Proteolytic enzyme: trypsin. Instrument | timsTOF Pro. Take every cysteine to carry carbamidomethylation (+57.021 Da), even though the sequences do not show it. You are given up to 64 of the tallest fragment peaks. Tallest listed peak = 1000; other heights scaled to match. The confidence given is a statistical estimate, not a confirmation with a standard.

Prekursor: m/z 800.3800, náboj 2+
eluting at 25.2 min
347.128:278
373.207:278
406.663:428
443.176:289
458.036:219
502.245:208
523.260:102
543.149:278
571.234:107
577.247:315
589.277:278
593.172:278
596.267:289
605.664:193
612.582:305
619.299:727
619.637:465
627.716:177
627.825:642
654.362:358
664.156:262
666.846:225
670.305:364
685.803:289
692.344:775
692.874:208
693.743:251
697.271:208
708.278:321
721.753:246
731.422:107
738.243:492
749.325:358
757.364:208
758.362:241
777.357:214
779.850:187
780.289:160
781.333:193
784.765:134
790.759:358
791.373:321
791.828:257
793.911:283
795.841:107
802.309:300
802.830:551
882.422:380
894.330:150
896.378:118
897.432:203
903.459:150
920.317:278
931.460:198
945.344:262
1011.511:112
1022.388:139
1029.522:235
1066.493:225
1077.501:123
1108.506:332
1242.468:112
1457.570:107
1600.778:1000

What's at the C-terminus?
Lysine, symbol K.

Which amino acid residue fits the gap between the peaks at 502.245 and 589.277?
gap=87.032; residue=serine (S); residue mass=87.032

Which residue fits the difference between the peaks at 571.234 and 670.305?
The spacing of 99.071 matches valine (V), whose residue mass is 99.068.

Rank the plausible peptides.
{"SEEPQVQVNSEPEK": "99%"}

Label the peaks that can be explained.
692.34 y12++, 619.30 y11-NH3++, 627.83 y11++, 670.31 b6, 791.37 p-H2O++, 443.18 b4, 373.21 y3, 589.28 y5, 1029.52 y9, 502.25 y4, 897.43 b8, 781.33 b7-NH3, 1011.51 y9-H2O, 571.23 b5

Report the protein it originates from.
2',3'-cyclic nucleotide 3' phosphodiesterase (A0A8C1WQV6, Cyprinus carpio), residues 138 to 151; the same sequence is also encoded elsewhere (other genes: 5).

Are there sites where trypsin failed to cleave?
None were missed.